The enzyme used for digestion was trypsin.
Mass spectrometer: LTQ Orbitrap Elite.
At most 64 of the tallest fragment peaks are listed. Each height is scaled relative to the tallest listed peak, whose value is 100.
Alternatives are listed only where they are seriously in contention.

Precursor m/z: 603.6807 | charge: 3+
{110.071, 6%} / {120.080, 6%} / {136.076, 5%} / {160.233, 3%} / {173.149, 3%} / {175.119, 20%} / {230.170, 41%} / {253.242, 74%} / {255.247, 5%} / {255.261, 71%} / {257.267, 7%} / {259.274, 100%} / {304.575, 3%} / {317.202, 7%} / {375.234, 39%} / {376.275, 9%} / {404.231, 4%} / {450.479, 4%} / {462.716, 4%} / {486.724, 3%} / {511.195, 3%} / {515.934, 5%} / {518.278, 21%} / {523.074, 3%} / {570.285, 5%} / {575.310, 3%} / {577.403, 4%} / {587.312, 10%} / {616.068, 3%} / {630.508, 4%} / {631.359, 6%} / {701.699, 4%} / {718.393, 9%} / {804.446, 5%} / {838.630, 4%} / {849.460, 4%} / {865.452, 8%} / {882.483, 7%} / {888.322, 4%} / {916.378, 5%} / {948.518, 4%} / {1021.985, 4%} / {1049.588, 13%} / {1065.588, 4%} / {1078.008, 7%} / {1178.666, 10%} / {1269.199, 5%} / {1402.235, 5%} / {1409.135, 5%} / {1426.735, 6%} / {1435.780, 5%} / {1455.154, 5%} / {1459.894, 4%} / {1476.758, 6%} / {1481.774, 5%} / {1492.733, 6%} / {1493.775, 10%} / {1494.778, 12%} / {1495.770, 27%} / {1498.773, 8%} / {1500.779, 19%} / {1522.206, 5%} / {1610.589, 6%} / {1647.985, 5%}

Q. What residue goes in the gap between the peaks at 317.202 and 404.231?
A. Gap of 87.029 observed, consistent with residue mass 87.032 for serine (S).

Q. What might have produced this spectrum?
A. [+229.1629]-SSNISFK[+229.1629]PDSLR
Confidence: high, 99%

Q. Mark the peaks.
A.
- imm F, 120.08
- y1, 175.12
- intact tag, 230.17
- b1, 317.20
- y3, 375.23
- b2, 404.23
- b3, 518.28
- y5-NH3, 570.29
- y5, 587.31
- b4, 631.36
- b5, 718.39
- b6, 865.45
- y8, 1178.67

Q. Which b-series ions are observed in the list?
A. b1, b2, b3, b4, b5 and b6.

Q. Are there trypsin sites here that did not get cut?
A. Count: 0.

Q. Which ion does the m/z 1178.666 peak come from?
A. That peak, m/z 1178.666, is y8: the last 8 residues (SFKPDSLR), charge 1+.